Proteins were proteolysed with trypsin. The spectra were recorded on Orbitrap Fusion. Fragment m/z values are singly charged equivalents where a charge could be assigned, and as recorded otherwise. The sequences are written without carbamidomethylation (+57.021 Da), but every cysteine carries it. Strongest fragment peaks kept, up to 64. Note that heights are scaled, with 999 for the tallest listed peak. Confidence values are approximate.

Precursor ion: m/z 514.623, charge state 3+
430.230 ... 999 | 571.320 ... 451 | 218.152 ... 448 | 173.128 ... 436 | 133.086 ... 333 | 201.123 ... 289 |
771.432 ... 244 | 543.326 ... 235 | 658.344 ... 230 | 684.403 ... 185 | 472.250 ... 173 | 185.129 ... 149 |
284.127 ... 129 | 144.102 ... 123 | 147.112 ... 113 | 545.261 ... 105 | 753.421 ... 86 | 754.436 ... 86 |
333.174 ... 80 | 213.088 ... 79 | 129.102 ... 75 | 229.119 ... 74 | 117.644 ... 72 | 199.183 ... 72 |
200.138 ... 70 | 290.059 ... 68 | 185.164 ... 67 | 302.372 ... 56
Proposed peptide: SLRDVISLLDPDAK
P(correct): 0.99
Not ruled out: none close
Modifications: none; Calculated monoisotopic mass: 1540.8461 Da; Observed mass: 1540.847 Da; Stretches of unproven order: S1-L2, R3-D4
Peak labels: 129.102 -> y1-H2O, 147.112 -> y1, 173.128 -> a2, 200.138 -> y2-H2O, 201.123 -> b2, 213.088 -> int DP, 218.152 -> y2, 229.119 -> int LD, 284.127 -> int PDA, 333.174 -> y3, 430.230 -> y4, 472.250 -> b4, 543.326 -> a5, 545.261 -> y5, 571.320 -> b5, 658.344 -> y6, 684.403 -> b6, 753.421 -> b7-H2O, 771.432 -> b7